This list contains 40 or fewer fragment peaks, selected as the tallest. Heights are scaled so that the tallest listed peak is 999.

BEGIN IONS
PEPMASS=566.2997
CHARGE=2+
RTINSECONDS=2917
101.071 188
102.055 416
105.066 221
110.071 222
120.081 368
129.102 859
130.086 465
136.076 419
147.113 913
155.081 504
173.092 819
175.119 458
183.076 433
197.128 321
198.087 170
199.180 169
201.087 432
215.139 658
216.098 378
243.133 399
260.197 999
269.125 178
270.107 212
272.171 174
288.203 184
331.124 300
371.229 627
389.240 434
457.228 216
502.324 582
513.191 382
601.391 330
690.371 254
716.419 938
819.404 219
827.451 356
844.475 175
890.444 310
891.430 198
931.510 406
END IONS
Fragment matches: y1 +K 147.113, y2 +L 260.197, y3 +E 389.240, y4 +I 502.324, y5 +V 601.391, y6 +D 716.419, y7 +Q 844.475, y8 +S 931.510, b2 +EA 201.087, y1-H2O 129.102, y1-NH3 130.086, y3-H2O 371.229, y7-NH3 827.451, b2-H2O 183.076, b3-H2O 270.107, b5-H2O 513.191, a1 102.055, a2 173.092, internal-SQ-H2O 198.087, internal-IE-CO 215.139, internal-SQ 216.098, internal-IE 243.133, internal-SQD 331.124, internal-DVIE 457.228, Imm-Q 101.071
Suggested sequence: EASQDVIELK - near certain
Modifications: none; Elemental formula: C48H82N12O19; Monoisotopic mass: 1130.5819 Da; From protein: Kelch-like protein 26 (KLHL26, Q53HC5); Species: Homo sapiens

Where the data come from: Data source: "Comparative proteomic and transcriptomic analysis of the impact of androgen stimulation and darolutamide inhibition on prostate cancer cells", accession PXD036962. This sample is of Homo sapiens origin. Conditions of this sample: strain: VCaP; material: prostate cancer cell line. Digested with trypsin. Data were collected with HCD fragmentation on Q Exactive Plus.